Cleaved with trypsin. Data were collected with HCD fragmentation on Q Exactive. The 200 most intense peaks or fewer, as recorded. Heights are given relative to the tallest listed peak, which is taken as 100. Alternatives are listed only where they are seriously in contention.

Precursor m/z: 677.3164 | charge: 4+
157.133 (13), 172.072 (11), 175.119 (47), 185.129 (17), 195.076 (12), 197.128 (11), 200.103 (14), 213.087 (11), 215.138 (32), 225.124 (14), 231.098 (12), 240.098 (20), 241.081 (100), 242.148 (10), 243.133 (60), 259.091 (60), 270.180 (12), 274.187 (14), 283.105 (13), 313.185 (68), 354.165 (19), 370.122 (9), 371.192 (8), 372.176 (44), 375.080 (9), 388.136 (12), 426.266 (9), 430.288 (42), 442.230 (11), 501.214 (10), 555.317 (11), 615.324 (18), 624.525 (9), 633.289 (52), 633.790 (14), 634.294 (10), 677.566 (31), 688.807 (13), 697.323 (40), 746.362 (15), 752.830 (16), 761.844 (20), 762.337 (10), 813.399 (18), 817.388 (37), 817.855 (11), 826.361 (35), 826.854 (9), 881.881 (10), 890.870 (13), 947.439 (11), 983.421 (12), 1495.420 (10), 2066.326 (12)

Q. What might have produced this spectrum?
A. IAQLEEELEEEQGNMEAMSDRVR 0.99

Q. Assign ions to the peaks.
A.
* 175.12 = y1
* 274.19 = y2
* 430.29 = y3
* 633.29 = y11 2+
* 697.32 = y12 2+
* 761.84 = y13 2+
* 826.36 = y14 2+
* 890.87 = y15 2+
* 947.44 = y16 2+
* 185.13 = b2
* 313.19 = b3
* 426.27 = b4
* 555.32 = b5
* 813.40 = b7
* 615.32 = y5-NH3
* 746.36 = y6-NH3
* 817.39 = y7-NH3
* 688.81 = y12-NH3 2+
* 752.83 = y13-H2O 2+
* 817.86 = y14-NH3 2+
* 881.88 = y15-H2O 2+
* 157.13 = a2
* 172.07 = internal GN
* 200.10 = internal AQ
* 215.14 = internal LE-CO
* 225.12 = internal LE-H2O
* 231.10 = internal EE-CO
* 241.08 = internal EE-H2O
* 242.15 = internal QL
* 243.13 = internal LE
* 259.09 = internal EE
* 354.17 = internal LEE-H2O
* 370.12 = internal EEE-H2O
* 371.19 = internal QLE
* 372.18 = internal LEE
* 388.14 = internal EEE
* 442.23 = internal AQLE
* 633.79 = y11 2+ 13C
* 634.29 = y11 2+ 13C2